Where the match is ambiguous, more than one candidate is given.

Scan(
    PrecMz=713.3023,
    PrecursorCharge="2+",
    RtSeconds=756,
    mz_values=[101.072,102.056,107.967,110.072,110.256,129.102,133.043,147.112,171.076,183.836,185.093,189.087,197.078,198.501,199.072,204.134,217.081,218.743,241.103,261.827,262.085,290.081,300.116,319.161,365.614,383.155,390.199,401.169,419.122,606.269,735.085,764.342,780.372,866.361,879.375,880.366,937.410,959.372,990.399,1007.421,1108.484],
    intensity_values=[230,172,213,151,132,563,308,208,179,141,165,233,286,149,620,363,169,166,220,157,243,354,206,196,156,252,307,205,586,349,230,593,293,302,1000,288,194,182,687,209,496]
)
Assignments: 147.11 y1 +K, 319.16 y2 +D[+57.0215], 390.20 y3 +A, 606.27 y5 +SE, 764.34 y7 +SA, 879.38 y8 +D, 1007.42 y9 +Q, 1108.48 y10 +T, 217.08 b2 +ES, 129.10 y1-H2O, 990.40 y9-NH3, 199.07 b2-H2O, 300.12 b3-H2O, 401.17 b4-H2O, 102.06 a1, 189.09 a2, 101.07 immonium Q
Interpretation: ESTTQDSASEAD[+57.0215]K (prob. 75%)
Measured neutral mass: 1424.590 Da

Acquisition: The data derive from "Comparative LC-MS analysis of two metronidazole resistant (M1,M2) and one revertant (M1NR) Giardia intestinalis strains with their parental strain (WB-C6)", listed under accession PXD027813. Origin (species): Giardia lamblia ATCC 50803. Conditions of this sample: material: trophozoite cells; medium: TYI-S-33; strain: WB-C6; genotype: parental, metronidazole sensitive. Proteins were cut into peptides with trypsin. Acquisition details: instrument Q Exactive Plus, fragmentation HCD.